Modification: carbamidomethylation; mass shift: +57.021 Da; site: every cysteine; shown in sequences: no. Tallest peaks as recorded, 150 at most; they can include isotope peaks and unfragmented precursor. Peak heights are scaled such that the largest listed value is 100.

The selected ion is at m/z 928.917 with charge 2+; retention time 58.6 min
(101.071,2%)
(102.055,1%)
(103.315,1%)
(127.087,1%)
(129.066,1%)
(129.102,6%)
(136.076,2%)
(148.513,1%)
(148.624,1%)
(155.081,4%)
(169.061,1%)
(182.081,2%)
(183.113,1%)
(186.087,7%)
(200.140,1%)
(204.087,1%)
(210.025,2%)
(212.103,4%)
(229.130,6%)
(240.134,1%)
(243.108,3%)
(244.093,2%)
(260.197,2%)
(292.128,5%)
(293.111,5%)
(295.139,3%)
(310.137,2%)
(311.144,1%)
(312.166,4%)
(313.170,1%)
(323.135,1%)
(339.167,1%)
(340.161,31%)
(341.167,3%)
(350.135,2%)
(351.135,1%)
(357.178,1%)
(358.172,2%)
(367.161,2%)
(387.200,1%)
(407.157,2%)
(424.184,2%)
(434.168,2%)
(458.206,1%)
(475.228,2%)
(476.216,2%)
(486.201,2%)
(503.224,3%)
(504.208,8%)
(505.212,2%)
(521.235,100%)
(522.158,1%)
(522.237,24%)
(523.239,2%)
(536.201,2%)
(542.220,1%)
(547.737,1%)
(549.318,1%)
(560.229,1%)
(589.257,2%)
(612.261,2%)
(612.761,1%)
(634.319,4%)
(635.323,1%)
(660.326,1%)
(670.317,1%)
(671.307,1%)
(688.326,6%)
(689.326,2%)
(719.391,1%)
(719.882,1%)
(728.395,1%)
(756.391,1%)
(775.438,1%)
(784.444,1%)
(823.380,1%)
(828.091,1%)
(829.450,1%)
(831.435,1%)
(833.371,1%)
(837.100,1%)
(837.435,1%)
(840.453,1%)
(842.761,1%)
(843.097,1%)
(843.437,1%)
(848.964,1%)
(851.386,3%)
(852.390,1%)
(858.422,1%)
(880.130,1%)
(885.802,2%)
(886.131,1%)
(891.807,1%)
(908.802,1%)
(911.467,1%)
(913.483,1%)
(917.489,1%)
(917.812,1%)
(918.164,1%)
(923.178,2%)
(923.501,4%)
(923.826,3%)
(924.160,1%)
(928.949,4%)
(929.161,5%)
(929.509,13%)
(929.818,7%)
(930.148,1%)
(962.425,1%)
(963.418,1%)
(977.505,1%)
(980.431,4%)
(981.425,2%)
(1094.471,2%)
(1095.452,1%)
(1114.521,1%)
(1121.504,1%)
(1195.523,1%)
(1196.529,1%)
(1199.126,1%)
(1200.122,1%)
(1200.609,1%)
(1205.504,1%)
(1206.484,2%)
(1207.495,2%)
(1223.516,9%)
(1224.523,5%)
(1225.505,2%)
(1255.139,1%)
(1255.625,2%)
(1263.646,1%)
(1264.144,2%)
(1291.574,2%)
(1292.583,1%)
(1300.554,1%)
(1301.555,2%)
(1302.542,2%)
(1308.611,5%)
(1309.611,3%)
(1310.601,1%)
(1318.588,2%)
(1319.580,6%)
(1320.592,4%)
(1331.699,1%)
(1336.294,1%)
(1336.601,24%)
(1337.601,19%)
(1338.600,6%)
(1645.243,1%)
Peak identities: 182.081 = y1 +Y; 310.137 = y2 +Q; 367.161 = y3 +G; 424.184 = y4 +G; 521.235 = y5 +P; 634.319 = y6 +I; 387.200 = b4; 589.257 = b6 +SD; 688.326 = b7 +V; 851.386 = b8 +Y; 980.431 = b9 +E; 1094.471 = b10 +N; 547.737 = b10++; 1223.516 = b11 +E; 612.261 = b11++; 1336.601 = b12 +I; 292.128 = y2-H2O; 293.111 = y2-NH3; 350.135 = y3-NH3; 407.157 = y4-NH3; 504.208 = y5-NH3; 670.317 = b7-H2O; 833.371 = b8-H2O; 962.425 = b9-H2O; 1205.504 = b11-H2O; 1206.484 = b11-NH3; 1318.588 = b12-H2O; 1319.580 = b12-NH3; 660.326 = a7; 1195.523 = a11; 1308.611 = a12; 127.087 = int. PG-CO; 155.081 = int. PG; 186.087 = int. GQ; 212.103 = int. PGG; 243.108 = int. GGQ; 244.093 = int. EN; 339.167 = int. NEI-H2O; 340.161 = int. PGGQ; 357.178 = int. NEI; 536.201 = int. YENE; 101.071 = imm. Q; 102.055 = imm. E; 136.076 = imm. Y; 341.167 = int. PGGQ 13C; 351.135 = y3-NH3 13C; 505.212 = y5-NH3 13C; 522.237 = y5 13C; 523.239 = y5 13C2; 612.761 = b11++ 13C; 635.323 = y6 13C; 689.326 = b7 13C; 852.390 = b8 13C; 1196.529 = a11 13C; 1207.495 = b11-NH3 13C; 1224.523 = b11 13C; 1309.611 = a12 13C; 1320.592 = b12-NH3 13C; 1337.601 = b12 13C; 1338.600 = b12 13C2
Possible identities:
  KSGNSDVYENEIPGGQY (99%)
Molecular formula: C79H117N21O31
Theoretical neutral mass: 1855.8224 Da
Intensity explained: 70%
Cleavages seen: 12 of 16
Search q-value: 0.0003
Protein match: Pyruvate carboxylase, mitochondrial (PC, P11498)
Protein's organism: Homo sapiens
Order taken from the database: K1-N4, S5-D6

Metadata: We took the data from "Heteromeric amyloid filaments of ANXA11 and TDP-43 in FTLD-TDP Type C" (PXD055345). The sample comes from Homo sapiens. Recorded for this sample: material: prefrontal cortex, sarkosyl-insoluble filament extract; clinical group: FTLD-TDP type C; extract: sarkosyl-insoluble, chymotrypsin digest; fraction: 2. The peptides result from digestion with chymotrypsin. Acquisition details: instrument Q Exactive Plus, fragmentation HCD.